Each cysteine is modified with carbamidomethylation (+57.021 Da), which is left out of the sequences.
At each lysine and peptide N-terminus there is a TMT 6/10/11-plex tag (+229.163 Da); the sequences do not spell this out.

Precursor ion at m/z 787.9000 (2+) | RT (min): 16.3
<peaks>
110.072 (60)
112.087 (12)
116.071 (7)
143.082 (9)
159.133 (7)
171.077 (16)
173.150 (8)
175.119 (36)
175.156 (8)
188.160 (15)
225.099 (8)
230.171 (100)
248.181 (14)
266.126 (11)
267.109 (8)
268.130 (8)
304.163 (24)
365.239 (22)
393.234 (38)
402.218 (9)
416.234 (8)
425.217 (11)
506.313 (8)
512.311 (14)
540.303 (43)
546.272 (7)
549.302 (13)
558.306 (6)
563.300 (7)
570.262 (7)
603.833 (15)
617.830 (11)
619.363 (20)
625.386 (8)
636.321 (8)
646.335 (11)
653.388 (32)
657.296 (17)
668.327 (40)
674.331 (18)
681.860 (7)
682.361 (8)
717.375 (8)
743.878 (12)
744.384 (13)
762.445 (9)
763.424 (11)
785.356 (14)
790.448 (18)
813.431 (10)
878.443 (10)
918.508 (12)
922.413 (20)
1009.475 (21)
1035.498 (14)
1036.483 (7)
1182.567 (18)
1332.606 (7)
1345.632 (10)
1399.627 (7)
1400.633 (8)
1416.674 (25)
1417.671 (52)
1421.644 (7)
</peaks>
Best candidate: YFLHQSHEER (secure)
Modifications: only the fixed ones
Theoretical neutral mass: 1573.7840 Da
Mass error: +0.9 ppm
Bonds covered: 8 of 9
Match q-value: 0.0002
Precursor neutral mass: 1573.785 Da
Explained peaks: [(110.072, "Imm-H"), (112.087, "Imm-R-NH3"), (175.119, "y1"), (230.171, "intact tag"), (304.163, "y2"), (365.239, "a1"), (393.234, "b1"), (512.311, "a2"), (540.303, "b2"), (570.262, "y4"), (625.386, "a3"), (636.321, "b8++"), (653.388, "b3"), (657.296, "y5"), (785.356, "y6"), (790.448, "b4"), (918.508, "b5"), (922.413, "y7"), (1035.498, "y8"), (1182.567, "y9")]

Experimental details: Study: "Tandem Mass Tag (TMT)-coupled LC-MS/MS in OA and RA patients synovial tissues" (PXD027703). Material from Homo sapiens was analysed. The sample: run type: fraction series; material: synovial tissue; mixed groups: rheumatoid arthritis pools and osteoarthritis pools; extract: high pH reversed-phase peptide fraction. Enzyme: trypsin. Spectra were recorded on Q Exactive using HCD fragmentation.